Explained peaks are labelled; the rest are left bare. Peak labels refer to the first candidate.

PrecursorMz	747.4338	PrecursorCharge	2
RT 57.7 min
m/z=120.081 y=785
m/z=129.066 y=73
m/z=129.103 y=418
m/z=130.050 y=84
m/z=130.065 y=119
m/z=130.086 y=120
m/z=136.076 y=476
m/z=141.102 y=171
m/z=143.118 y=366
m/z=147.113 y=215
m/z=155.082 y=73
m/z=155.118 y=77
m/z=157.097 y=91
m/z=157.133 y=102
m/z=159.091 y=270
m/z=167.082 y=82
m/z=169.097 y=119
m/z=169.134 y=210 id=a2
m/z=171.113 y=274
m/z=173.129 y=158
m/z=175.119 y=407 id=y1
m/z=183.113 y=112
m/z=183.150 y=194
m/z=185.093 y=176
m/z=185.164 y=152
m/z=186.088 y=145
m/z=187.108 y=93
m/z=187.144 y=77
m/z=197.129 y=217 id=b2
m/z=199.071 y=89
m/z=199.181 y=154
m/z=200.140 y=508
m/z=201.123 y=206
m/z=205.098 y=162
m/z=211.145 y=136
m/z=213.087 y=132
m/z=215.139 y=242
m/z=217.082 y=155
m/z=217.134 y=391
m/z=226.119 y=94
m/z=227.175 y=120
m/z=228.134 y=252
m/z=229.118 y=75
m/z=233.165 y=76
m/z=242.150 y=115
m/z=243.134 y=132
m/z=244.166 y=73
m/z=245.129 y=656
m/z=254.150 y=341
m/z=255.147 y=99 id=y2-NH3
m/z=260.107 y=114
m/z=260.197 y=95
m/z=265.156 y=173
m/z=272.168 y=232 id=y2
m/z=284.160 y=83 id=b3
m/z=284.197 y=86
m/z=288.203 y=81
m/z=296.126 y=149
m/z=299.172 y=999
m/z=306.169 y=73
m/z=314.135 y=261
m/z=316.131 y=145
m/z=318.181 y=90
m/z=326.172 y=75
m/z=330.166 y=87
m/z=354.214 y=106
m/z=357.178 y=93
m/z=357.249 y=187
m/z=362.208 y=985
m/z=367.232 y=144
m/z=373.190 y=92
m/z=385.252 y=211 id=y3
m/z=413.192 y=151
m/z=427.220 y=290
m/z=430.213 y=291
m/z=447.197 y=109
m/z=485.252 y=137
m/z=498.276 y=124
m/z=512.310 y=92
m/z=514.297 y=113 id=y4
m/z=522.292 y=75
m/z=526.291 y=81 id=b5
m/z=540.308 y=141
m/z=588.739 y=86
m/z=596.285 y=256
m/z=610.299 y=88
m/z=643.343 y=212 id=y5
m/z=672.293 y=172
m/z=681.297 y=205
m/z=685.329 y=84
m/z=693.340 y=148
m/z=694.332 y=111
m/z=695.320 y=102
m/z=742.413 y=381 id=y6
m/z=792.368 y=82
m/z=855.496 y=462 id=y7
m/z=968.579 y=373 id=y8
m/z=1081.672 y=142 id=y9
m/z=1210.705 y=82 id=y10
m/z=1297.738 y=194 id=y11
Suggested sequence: VPSELLLVEEIPR
Confidence: very strong
Alternative assignments: none
Calculated mass: 1492.8501 Da
Precursor error: +2.0 ppm
Protein's organism: Mus musculus
Observed mass: 1492.853 Da
Residues the ladder does not order: V1-P2

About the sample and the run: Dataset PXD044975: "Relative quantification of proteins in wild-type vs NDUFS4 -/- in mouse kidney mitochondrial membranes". The sample was obtained from Mus musculus. The sample: material: kidney mitochondrial membranes; genotype: Ndufs4 knockout (-/-); health: Leigh syndrome model; time: age 4-5 weeks. For digestion, trypsin was used. Measured on Q Exactive HF (HCD).